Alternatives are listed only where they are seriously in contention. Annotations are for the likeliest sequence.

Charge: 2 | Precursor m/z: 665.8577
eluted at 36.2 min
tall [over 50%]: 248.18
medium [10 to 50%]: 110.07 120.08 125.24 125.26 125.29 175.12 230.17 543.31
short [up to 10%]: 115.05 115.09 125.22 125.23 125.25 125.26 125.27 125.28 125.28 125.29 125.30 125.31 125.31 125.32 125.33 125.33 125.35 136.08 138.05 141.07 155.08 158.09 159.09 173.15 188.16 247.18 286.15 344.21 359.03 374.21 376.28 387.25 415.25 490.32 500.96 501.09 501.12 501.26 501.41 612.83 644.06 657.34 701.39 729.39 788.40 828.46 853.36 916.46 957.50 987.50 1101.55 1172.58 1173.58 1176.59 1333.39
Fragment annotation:
175.12,y1 +R
374.21,y4 +AGA
788.40,y7 +WVE
916.46,y8 +Q
987.50,y9 +A
344.21,b1 +[+229.1629]-N
415.25,b2 +A
543.31,b3 +Q
729.39,b4 +W
828.46,b5 +V
957.50,b6 +E
158.09,y1-17
286.15,y3-17
387.25,a2
701.39,a4
657.34,precursor-17^2
159.09,imm(W)
230.17,whole tag
Peptide: [+229.1629]-NAQWVEAGAR - secure, 99%
Chemical formula: C55[13C]4H92N17[15N]O17
Mass error: +1.2 ppm
Bonds covered: 7 of 9
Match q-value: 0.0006
From protein: Pterin-4-alpha-carbinolamine dehydratase (A0A8C5CEX3)

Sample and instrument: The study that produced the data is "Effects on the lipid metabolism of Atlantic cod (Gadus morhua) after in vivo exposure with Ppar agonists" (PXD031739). The sample analysed here came from Gadus morhua. Experimental condition: material: liver. Cleaved with trypsin. Spectra were recorded on Q Exactive using HCD fragmentation.